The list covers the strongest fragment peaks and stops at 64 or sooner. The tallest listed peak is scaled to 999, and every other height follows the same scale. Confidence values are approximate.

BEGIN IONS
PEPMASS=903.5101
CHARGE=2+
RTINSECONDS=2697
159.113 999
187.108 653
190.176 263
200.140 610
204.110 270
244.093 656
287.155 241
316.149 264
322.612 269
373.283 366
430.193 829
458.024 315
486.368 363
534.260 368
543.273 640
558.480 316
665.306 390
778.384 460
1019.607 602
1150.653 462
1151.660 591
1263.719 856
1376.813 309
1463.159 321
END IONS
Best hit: SVENIIMYEQIILLK
Probability: 99%
PTMs: none | Precursor error: +2.7 ppm | Matched intensity: 67% | Bonds covered: 8 of 14 | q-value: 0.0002 | Neutral mass: 1805.006 Da | Residues whose order the peaks leave open: S1-V2, Y8-I11, L13-K15
Fragment assignments: 159.113: a2; 187.108: b2; 244.093: internal EN; 316.149: b3; 373.283: y3; 430.193: b4; 486.368: y4; 543.273: b5; 1019.607: y8; 1150.653: y9; 1151.660: y9 isotope; 1263.719: y10; 1376.813: y11

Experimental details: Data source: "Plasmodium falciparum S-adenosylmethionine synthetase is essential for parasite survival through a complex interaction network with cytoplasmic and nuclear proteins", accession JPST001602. Sample details: organism: Plasmodium falciparum; strain: NF54; extract: streptavidin pull-down of biotinylated proteins; method: nanoLC-MS/MS Orbitrap Exploris 480 DDA positive mode. The protease used was trypsin. The method of fragmentation was HCD.